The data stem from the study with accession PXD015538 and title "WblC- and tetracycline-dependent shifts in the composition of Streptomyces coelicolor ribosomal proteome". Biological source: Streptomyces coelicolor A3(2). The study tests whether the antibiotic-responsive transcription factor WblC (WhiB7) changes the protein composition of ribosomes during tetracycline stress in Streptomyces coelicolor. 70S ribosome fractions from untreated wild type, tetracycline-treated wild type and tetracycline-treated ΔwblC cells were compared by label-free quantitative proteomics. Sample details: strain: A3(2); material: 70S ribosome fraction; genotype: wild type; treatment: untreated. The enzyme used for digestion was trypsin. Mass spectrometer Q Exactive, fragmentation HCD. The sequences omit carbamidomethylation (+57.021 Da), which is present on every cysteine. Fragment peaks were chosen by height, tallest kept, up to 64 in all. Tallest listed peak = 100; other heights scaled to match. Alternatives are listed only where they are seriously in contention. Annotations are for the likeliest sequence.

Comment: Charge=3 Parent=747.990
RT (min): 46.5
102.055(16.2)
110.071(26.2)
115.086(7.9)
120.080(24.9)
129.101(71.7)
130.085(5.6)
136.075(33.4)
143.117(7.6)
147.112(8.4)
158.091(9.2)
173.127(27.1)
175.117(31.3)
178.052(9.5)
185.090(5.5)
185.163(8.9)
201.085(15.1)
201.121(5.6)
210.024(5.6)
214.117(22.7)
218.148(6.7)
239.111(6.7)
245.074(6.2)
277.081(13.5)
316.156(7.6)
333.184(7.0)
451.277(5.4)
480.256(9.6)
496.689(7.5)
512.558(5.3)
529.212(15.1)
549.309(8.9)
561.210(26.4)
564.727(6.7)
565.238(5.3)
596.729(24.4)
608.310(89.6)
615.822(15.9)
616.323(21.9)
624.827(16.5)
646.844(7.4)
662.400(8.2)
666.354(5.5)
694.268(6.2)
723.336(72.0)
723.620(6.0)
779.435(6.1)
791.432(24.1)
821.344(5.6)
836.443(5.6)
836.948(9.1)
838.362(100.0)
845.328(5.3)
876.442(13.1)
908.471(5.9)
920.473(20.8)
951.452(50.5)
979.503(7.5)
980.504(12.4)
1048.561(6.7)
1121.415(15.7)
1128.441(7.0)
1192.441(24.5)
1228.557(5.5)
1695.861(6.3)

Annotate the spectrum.
102.055 is imm E, 110.071 is imm H, 120.080 is imm F, 136.075 is imm Y, 158.091 is y1-NH3+, 175.117 is y1+, 201.085 is internal-AE, 239.111 is internal-TH, 277.081 is b2+, 316.156 is y3-NH3+, 333.184 is y3+, 480.256 is y4+, 496.689 is b8++, 561.210 is b9++, 596.729 is b10++, 608.310 is y6+, 694.268 is b6-CH4SO+, 723.336 is y7+, 821.344 is y8-NH3+, 838.362 is y8+, 951.452 is y9+, 1121.415 is b9+, 1192.441 is b10+

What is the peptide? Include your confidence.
{"M(+15.99)ENETHYAEAVIDN(+0.98)GAFGTR": 0.99}

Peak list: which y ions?
y1, y3, y4, y6, y7, y8 and y9.

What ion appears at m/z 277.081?
m/z 277.081 corresponds to b2+, i.e. the first 2 residues (ME), charge 1+.

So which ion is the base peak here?
The peak at m/z 838.362 comes from y8+, that is, the last 8 residues (DNGAFGTR), charge 1+.